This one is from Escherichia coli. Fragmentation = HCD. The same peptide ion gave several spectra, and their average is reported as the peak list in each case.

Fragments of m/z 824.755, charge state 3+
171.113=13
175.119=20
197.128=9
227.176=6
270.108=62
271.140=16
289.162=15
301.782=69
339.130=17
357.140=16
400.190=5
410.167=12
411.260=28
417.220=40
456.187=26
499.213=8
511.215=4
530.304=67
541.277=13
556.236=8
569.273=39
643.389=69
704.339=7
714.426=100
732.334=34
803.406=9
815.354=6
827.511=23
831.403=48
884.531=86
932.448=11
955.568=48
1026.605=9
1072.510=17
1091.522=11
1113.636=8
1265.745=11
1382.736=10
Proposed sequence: PGDWIYVTGTPGDSAAGLAILQNR, 0.99
Chemical formula: C110H170N30O35
Matched intensity: 81%
Bond coverage: 18 of 23
Species: Escherichia coli
Explained peaks:
  171.113 internal GL
  175.119 y1
  227.176 internal IL
  270.108 b3
  289.162 y2
  357.140 internal PGDS
  400.190 y3-17
  417.220 y3
  456.187 b4
  499.213 internal PGDSAA
  530.304 y4
  541.277 a5
  569.273 b5
  643.389 y5
  704.339 a6
  714.426 y6
  732.334 b6
  803.406 a7
  827.511 y7
  831.403 b7
  884.531 y8
  932.448 b8
  955.568 y9
  1026.605 y10
  1072.510 b10-18
  1113.636 y11
  1382.736 y14